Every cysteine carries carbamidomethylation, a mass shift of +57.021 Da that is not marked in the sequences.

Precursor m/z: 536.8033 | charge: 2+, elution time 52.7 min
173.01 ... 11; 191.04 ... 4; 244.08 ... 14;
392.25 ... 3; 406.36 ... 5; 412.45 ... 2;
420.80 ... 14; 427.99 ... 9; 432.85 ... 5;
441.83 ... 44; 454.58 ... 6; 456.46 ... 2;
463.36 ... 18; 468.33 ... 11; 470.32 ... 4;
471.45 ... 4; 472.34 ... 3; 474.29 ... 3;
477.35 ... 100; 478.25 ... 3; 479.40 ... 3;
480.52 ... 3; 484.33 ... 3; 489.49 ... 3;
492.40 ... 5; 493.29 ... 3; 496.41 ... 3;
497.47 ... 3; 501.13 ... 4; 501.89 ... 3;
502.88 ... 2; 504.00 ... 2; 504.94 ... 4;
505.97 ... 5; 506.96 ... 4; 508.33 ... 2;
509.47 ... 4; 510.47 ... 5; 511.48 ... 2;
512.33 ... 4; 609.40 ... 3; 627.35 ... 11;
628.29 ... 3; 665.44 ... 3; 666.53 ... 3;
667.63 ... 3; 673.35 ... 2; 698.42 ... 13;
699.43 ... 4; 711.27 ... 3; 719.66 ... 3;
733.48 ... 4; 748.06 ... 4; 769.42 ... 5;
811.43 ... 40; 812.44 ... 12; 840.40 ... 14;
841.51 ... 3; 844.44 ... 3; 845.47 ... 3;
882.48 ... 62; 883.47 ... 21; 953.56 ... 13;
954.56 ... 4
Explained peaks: 191.04 = y(2), 512.33 = b(4), 627.35 = b(5), 698.42 = b(6), 811.43 = b(7), 882.48 = b(8), 441.83 = b(8)^2, 953.56 = b(9), 477.35 = b(9)^2, 173.01 = y(2)-H2O, 244.08 = y(3)-H2O, 609.40 = b(5)-H2O, 468.33 = b(9)-H2O^2, 484.33 = a(4), 628.29 = b(5)+i, 699.43 = b(6)+i, 812.44 = b(7)+i, 883.47 = b(8)+i, 954.56 = b(9)+i
Interpretation: LRLEDALAAT (prob. 99%)
Share of listed intensity explained: 66%
Backbone bonds with an ion: 6 of 9
Observed mass: 1071.592 Da
Cleavage: one end was not made by the enzyme

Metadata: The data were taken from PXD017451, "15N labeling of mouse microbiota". Conditions of this sample: organism: Mus musculus gut microbiota; material: stool; treatment: 15N-labelled diet; mixture: labelled sample plus unlabelled day 0 reference. For digestion, trypsin was used. These are CID spectra acquired on LTQ Orbitrap Elite. Fragment masses are of low resolution, good to about 0.5 m/z.